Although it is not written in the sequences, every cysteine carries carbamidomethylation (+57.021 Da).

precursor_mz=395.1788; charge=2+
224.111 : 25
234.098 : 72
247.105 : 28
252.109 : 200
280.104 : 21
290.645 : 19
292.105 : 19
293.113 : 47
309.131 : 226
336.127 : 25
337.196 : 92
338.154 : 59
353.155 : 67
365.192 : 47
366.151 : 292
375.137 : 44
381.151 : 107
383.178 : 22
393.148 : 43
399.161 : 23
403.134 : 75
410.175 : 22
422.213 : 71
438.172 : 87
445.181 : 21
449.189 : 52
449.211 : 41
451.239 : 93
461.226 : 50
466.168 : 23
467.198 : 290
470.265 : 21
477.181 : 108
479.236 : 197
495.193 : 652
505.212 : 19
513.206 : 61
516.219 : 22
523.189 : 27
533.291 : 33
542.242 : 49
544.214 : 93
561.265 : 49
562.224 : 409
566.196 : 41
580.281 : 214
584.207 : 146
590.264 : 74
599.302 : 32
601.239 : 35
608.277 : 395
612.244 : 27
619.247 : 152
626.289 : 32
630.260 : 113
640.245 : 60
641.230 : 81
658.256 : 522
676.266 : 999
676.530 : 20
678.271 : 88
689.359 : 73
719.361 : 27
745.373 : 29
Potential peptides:
- IGGHGGEY, probability 0.99
Modifications: none; Mass error: -2.9 ppm; Cleavages seen: 7 of 7; Peptide ends: one end was not made by the enzyme; Order taken from the database: none
Peak identities:
- GGH internal, 252.11
- y2-H2O, 293.11
- GGHG internal, 309.13
- a4, 337.20
- b4, 365.19
- HGGE internal, 381.15
- b5, 422.21
- a6, 451.24
- b6-H2O, 461.23
- b6, 479.24
- y5-H2O, 544.21
- y5, 562.22
- a7, 580.28
- b7-H2O, 590.26
- y6-H2O, 601.24
- b7, 608.28
- y6, 619.25
- y7-H2O, 658.26
- y7, 676.27

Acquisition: The analysed material came from Rattus norvegicus. Enzyme used for proteolysis: trypsin. Acquisition was done on timsTOF Pro. Fragment m/z values are singly charged equivalents where a charge could be assigned, and as recorded otherwise.